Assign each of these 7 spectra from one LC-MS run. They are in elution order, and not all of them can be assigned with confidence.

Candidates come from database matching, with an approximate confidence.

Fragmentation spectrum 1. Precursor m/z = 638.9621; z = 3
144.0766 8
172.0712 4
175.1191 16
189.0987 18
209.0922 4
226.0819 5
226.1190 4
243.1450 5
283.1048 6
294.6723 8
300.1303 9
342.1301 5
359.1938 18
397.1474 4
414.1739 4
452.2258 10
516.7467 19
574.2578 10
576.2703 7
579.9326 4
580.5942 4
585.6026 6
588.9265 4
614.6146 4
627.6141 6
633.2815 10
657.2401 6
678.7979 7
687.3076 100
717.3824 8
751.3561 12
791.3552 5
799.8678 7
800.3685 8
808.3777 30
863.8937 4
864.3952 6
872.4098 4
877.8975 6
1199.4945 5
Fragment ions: 175.1191 y1 | 294.6723 y4(2+) | 717.3824 y5 | 359.1938 y5(2+) | 452.2258 y7(2+) | 516.7467 y8(2+) | 574.2578 y9(2+) | 687.3076 y11(2+) | 751.3561 y12(2+) | 808.3777 y13(2+) | 872.4098 y14(2+) | 172.0712 b1 | 300.1303 b2 | 414.1739 b3 | 678.7979 y11-17(2+) | 799.8678 y13-17(2+) | 863.8937 y14-17(2+) | 283.1048 b2-17 | 397.1474 b3-17 | 144.0766 a1 | 633.2815 parent-17(3+) | 243.1450 internal NK | 342.1301 internal PED | 657.2401 internal PEDEAD | 800.3685 y13-17(2+)+i | 864.3952 y14-17(2+)+i
Possible sequences:
  [Carbamidomethyl]-NQNKPEDEADEWARR	0.85

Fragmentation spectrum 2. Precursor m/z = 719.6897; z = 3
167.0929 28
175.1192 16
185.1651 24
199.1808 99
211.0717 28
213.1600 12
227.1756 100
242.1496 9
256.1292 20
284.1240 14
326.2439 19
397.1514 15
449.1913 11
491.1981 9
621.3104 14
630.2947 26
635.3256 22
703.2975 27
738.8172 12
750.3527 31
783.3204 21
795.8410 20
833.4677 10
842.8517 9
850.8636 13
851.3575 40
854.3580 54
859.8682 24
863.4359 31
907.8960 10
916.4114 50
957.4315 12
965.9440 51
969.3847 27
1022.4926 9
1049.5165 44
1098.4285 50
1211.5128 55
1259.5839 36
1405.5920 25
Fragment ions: 175.1192 y1 | 449.1913 y3 | 783.3204 y6 | 854.3580 y7 | 969.3847 y8 | 1098.4285 y9 | 1211.5128 y10 | 1405.5920 y11 | 703.2975 y11(2+) | 738.8172 y12(2+) | 795.8410 y13(2+) | 859.8682 y14(2+) | 916.4114 y15(2+) | 965.9440 y16(2+) | 1022.4926 y17(2+) | 227.1756 b2 | 326.2439 b3 | 850.8636 y14-18(2+) | 851.3575 y14-17(2+) | 907.8960 y15-17(2+) | 957.4315 y16-17(2+) | 199.1808 a2 | 185.1651 internal LV-28 | 213.1600 internal LV | 242.1496 internal IQ
Possible sequences:
  ILVIQNAH[Carbamidomethyl]LEDAGNYNC[Carbamidomethyl]R	0.90

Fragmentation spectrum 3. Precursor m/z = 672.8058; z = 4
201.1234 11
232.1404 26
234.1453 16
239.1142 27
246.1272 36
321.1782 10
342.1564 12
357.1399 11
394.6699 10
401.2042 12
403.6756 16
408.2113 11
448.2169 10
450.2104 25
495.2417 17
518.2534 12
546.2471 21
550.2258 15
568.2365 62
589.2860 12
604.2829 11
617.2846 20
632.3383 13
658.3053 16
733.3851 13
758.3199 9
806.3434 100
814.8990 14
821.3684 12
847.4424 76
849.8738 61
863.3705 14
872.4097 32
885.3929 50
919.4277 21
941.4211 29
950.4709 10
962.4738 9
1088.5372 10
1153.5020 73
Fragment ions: 234.1453 y2 | 321.1782 y3 | 408.2113 y4 | 495.2417 y5 | 658.3053 y6 | 941.4211 y9 | 1153.5020 y11 | 821.3684 y14(2+) | 849.8738 y15(2+) | 885.3929 y16(2+) | 239.1142 b2 | 450.2104 b5 | 604.2829 b7 | 806.3434 b9 | 403.6756 b9(2+) | 919.4277 b10 | 394.6699 b9-18(2+) | 342.1564 internal FH[Carbamidomethyl] | 357.1399 internal PGSD | 546.2471 internal GFFH[Carbamidomethyl]
Possible sequences:
  THPGGPGSDLAGFFH[Carbamidomethyl]PDGPEYSSSSK	0.70

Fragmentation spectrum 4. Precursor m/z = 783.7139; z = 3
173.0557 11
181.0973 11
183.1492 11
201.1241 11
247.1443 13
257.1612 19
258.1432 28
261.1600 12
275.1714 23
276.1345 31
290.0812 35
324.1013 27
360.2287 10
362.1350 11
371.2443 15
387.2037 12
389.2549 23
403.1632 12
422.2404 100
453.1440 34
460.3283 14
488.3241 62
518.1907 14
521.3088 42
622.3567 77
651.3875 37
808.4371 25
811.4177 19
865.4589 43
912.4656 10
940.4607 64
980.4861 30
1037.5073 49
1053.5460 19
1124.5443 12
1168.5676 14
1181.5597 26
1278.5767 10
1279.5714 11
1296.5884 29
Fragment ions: 275.1714 y2 | 422.2404 y3 | 521.3088 y4 | 261.1600 y4(2+) | 622.3567 y5 | 808.4371 y6 | 865.4589 y7 | 980.4861 y8 | 1037.5073 y9 | 1124.5443 y10 | 1181.5597 y11 | 1296.5884 y12 | 389.2549 b3 | 488.3241 b4 | 651.3875 b5 | 811.4177 b6 | 940.4607 b7 | 1053.5460 b8 | 1168.5676 b9 | 257.1612 y2-18 | 258.1432 y2-17 | 1278.5767 y12-18 | 1279.5714 y12-17 | 371.2443 b3-18 | 460.3283 a4 | 912.4656 a7 | 173.0557 internal DG | 201.1241 internal TV | 247.1443 internal VF | 276.1345 internal FQ | 290.0812 internal C[Carbamidomethyl]E | 324.1013 internal YC[Carbamidomethyl] | 360.2287 internal FLV | 387.2037 internal WTV | 403.1632 internal C[Carbamidomethyl]EI | 453.1440 internal YC[Carbamidomethyl]E | 518.1907 internal C[Carbamidomethyl]EID
Possible sequences:
  KFLVYC[Carbamidomethyl]EIDGSGN[Deamidated]GWTVFQK	0.99

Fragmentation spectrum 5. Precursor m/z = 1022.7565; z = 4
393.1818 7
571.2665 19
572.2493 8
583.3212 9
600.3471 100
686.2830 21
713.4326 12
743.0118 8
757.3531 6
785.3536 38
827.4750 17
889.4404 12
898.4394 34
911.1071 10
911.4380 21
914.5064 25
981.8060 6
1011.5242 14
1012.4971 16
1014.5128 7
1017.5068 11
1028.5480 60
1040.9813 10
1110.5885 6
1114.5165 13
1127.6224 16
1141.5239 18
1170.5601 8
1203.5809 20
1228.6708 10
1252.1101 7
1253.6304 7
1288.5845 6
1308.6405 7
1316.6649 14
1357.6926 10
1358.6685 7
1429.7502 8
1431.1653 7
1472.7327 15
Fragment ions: 600.3471 y5 | 713.4326 y6 | 827.4750 y7 | 914.5064 y8 | 1028.5480 y9 | 1127.6224 y10 | 1228.6708 y11 | 1357.6926 y12 | 1472.7327 y13 | 572.2493 b4 | 686.2830 b5 | 785.3536 b6 | 393.1818 b6(2+) | 898.4394 b7 | 1012.4971 b8 | 1141.5239 b9 | 571.2665 b9(2+) | 1288.5845 b10 | 743.0118 b18(3+) | 1170.5601 b19(2+) | 1252.1101 b20(2+) | 1308.6405 b21(2+) | 911.1071 b22(3+) | 583.3212 y5-17 | 1011.5242 y9-17 | 1110.5885 y10-17 | 1040.9813 b17-18(2+) | 911.4380 b22(3+)+i
Possible sequences:
  [Carbamidomethyl]-RDNENVINEFSSELEKHQLYIDETVNSNIPTNLR	0.60

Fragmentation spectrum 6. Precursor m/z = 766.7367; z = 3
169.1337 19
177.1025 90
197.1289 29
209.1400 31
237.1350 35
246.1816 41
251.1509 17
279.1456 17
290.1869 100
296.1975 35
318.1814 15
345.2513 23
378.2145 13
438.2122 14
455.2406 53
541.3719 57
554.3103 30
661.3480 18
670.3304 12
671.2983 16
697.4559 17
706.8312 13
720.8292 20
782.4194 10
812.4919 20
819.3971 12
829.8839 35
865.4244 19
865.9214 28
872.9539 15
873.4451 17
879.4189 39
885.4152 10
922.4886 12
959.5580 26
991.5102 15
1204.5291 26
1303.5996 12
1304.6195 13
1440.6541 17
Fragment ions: 246.1816 y2 | 345.2513 y3 | 541.3719 y5 | 697.4559 y7 | 812.4919 y8 | 959.5580 y9 | 872.9539 y16(2+) | 922.4886 y17(2+) | 318.1814 b2 | 455.2406 b3 | 554.3103 b4 | 782.4194 b6 | 670.3304 b11(2+) | 829.8839 b14(2+) | 879.4189 b15(2+) | 177.1025 a1 | 290.1869 a2 | 169.1337 internal VP-28 | 197.1289 internal VP | 209.1400 internal HV-28 | 237.1350 internal HV | 251.1509 internal LH | 296.1975 internal VPV
Possible sequences:
  [Carbamidomethyl]-FLHVLDTFDGHFDGVPVVVK	0.65
  FLH[Carbamidomethyl]VLDTFDGHFDGVPVVVK	0.05
The doubt is over which residue is modified.

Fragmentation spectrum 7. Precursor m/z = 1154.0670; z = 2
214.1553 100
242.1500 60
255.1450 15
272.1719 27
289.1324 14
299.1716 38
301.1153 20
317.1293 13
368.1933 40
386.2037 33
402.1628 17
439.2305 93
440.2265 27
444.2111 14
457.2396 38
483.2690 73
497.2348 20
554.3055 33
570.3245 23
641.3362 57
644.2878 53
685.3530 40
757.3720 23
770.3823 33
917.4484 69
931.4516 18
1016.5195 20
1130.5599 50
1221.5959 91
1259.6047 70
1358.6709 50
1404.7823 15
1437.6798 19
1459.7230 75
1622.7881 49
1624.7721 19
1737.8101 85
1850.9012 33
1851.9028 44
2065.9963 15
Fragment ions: 272.1719 y2 | 483.2690 y4 | 554.3055 y5 | 641.3362 y6 | 770.3823 y7 | 917.4484 y8 | 1016.5195 y9 | 1130.5599 y10 | 1259.6047 y11 | 1358.6709 y12 | 1459.7230 y13 | 1622.7881 y14 | 1737.8101 y15 | 1850.9012 y16 | 2065.9963 y19 | 242.1500 b2 | 299.1716 b3 | 386.2037 b4 | 457.2396 b5 | 570.3245 b6 | 685.3530 b7 | 255.1450 y2-17 | 368.1933 b4-18 | 439.2305 b5-18 | 931.4516 b9-18 | 214.1553 a2 | 444.2111 internal TVEN | 1851.9028 y16+i
Possible sequences:
  [Carbamidomethyl]-ALGSAIDYTVENVFESAPNPR	0.75

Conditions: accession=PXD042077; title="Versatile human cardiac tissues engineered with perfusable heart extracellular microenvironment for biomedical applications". The sample material stems from Sus scrofa domesticus. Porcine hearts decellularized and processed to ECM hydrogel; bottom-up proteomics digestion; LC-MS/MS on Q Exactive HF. The sample: material: decellularized heart extracellular matrix hydrogel. Proteolysis: trypsin. Instrument: Q Exactive HF (fragmentation by HCD).